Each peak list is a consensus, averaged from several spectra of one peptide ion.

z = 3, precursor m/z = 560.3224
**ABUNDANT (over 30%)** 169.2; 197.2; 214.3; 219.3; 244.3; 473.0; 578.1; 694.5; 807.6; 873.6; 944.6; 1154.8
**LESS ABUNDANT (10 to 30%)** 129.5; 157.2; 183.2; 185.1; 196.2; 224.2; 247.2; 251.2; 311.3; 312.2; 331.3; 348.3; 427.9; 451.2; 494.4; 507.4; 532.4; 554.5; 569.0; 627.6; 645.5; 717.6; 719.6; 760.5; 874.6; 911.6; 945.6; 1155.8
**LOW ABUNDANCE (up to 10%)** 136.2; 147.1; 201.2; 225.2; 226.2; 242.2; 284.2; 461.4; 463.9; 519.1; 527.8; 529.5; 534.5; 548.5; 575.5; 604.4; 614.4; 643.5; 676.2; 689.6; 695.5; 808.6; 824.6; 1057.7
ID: QISPVPIHLSIYSPK (99%)
Elemental formula: C79H127N19O21; Backbone bonds with an ion: 12 of 14; Stretches of unproven order: Q1-I2, S10-I11
Peak labels: [(136.2, "immonium Y"), (147.1, "y1+"), (214.3, "a2+"), (224.2, "b2-H2O+"), (226.2, "y2-H2O+"), (242.2, "b2+"), (244.3, "y2+"), (311.3, "b3-H2O+"), (331.3, "y3+"), (427.9, "b8-H2O++"), (451.2, "y12+++"), (463.9, "y8-H2O++"), (473.0, "y8++"), (494.4, "y4+"), (507.4, "b5-H2O+"), (529.5, "y9++"), (554.5, "prec-H2O+++"), (569.0, "y10-H2O++"), (578.1, "y10++"), (604.4, "b6-H2O+"), (627.6, "y11++"), (676.2, "y12++"), (694.5, "y6+"), (695.5, "y6+ iso1"), (717.6, "b7-H2O+"), (719.6, "y13++"), (807.6, "y7+"), (808.6, "y7+ iso1"), (944.6, "y8+"), (945.6, "y8+ iso1"), (1057.7, "y9+"), (1154.8, "y10+"), (1155.8, "y10+ iso1")]

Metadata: The sample analysed here came from Zea mays. The fragments were produced by HCD. Fragments were measured at unit resolution, so match them within 0.5 m/z.